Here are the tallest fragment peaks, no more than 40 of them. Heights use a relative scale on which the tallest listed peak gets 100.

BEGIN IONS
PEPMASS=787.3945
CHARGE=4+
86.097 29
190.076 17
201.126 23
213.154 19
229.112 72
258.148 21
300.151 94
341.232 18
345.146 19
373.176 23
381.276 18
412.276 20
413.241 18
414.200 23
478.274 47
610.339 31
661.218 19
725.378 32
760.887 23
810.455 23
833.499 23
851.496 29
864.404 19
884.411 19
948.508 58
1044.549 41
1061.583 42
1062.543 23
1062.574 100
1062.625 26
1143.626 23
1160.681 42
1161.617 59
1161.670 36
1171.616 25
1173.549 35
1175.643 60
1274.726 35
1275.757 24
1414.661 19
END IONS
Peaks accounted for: 86.097 imm L/I; 610.339 y5; 725.378 y12++; 760.887 y13++; 851.496 y7; 1061.583 y9-NH3; 1175.643 y10; 1414.661 b15
Match: LVNSVAGC[+57.0215]ADDALAGLVAC[+57.0215]NPNLQLLQGHR
Certainty: 60%
Neutral mass: 3145.549 Da

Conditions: Sample species: Homo sapiens. The sample: strain: induced pluripotent stem cell line 606A1, passage 46; material: cell lysate. Protein digestion was performed with trypsin. Data acquired on TripleTOF 5600.